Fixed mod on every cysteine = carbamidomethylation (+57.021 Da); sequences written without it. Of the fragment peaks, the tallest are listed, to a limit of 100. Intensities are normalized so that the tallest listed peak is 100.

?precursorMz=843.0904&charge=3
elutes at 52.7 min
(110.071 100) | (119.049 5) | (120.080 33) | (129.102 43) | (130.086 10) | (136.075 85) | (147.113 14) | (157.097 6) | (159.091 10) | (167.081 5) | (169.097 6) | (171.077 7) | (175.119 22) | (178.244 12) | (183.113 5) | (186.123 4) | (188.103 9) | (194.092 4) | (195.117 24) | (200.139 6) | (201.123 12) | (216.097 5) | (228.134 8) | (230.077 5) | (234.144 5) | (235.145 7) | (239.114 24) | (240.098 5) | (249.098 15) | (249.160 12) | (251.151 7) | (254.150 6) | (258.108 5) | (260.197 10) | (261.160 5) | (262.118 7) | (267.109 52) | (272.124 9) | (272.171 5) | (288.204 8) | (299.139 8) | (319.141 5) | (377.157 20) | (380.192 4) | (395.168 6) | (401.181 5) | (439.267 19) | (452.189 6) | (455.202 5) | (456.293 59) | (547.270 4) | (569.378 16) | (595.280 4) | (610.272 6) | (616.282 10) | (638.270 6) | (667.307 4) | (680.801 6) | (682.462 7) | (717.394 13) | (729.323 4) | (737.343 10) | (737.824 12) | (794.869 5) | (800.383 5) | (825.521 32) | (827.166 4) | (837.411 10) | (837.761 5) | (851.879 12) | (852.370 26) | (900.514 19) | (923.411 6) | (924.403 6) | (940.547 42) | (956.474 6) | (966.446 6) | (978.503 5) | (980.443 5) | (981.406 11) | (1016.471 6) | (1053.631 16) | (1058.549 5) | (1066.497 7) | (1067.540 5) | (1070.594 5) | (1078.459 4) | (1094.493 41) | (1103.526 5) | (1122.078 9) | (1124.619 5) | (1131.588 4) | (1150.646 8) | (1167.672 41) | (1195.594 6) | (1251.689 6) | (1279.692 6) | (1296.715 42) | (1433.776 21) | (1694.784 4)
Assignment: HEQGWVDELHENLDE(+14.02)LIPAIR - 90%
Molecular formula: C112H171N31O36; Theoretical neutral mass: 2526.2503 Da; Matched intensity: 62%; Cleavages seen: 19 of 20
Matched peaks: y1 175.12, y2 288.20, y4 456.29, y5 569.38, y6 682.46, y7 825.52, y8 940.55, y9 1053.63, y10 1167.67, y11 1296.72, y12 1433.78, y12^2 717.39, y20^2 1195.59, b2 267.11, b3 395.17, b4 452.19, b5 638.27, b6 737.34, b7 852.37, b8 981.41, b9 1094.49, b10^2 616.28, b11^2 680.80, b12^2 737.82, b14^2 851.88, b15^2 923.41, y4-NH3 439.27, y10-NH3 1150.65, y11-NH3 1279.69, y18-NH3^2 1058.55, y19-H2O^2 1122.08, b2-H2O 249.10, b3-H2O 377.16, a2 239.11, a5 610.27, a9 1066.50, prec-NH3^3 837.41, int(PA) 169.10, int(NL-CO) 200.14, int(NL) 228.13, int(EQ-H2O) 240.10, int(LH) 251.15, int(EQ) 258.11, int(ELH) 380.19, int(WVD) 401.18, immonium H 110.07, immonium W 159.09

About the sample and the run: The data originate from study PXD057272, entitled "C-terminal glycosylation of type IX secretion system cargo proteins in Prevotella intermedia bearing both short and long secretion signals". Organism(s): Prevotella intermedia ATCC 25611 = DSM 20706. Digestion enzyme: trypsin. MS used: Orbitrap Fusion Lumos.